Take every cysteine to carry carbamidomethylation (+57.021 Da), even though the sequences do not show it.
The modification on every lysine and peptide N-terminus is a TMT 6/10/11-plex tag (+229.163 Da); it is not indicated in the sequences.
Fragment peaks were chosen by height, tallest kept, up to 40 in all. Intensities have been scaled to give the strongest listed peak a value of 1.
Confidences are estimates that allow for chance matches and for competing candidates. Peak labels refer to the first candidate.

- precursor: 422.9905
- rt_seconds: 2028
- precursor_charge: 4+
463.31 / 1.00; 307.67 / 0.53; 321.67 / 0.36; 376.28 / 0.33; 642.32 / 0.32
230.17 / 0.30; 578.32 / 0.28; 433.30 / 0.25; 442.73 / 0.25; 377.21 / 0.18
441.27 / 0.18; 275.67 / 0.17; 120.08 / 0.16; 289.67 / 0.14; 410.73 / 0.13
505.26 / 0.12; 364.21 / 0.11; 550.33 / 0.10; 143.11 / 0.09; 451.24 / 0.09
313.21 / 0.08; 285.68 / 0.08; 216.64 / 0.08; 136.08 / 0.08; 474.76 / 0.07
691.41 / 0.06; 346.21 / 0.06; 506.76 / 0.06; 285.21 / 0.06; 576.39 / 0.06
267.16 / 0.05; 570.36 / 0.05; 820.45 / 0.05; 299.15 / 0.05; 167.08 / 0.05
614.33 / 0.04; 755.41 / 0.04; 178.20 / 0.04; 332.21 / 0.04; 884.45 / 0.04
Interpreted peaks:
376.28  y1
463.31  y2
576.39  y3
377.21  b1
505.26  b2
642.32  b3
321.67  b3²⁺
755.41  b4
884.45  b5
442.73  b5²⁺
506.76  b6²⁺
441.27  b2-CH4SO
578.32  b3-CH4SO
691.41  b4-CH4SO
820.45  b5-CH4SO
614.33  a3
230.17  whole tag
First choice: M(+15.99)QHLEQTLSK
Est. probability: 0.99
Modified residues: oxidation on M1
Chemical formula: C67[13C]8H127N17[15N]2O22S
Monoisotopic mass: 1687.9333 Da
Intensity explained: 59%
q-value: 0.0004
Precursor neutral mass: 1687.933 Da
Order taken from the database: none

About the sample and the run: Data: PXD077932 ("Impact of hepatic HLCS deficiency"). Species of origin: Mus musculus. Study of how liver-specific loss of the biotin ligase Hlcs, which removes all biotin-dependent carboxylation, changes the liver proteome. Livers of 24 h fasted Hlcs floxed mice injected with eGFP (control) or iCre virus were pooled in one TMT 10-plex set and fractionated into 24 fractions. Sample details: run type: fraction series; material: liver; genotype: Hlcs floxed; time: 24 h fasted; tmt mix: eGFP-injected control and iCre-injected Hlcs liver knockout; fraction: 3. Cleavage enzyme: trypsin. Instrument used: Orbitrap Fusion Lumos. Fragmentation used: HCD.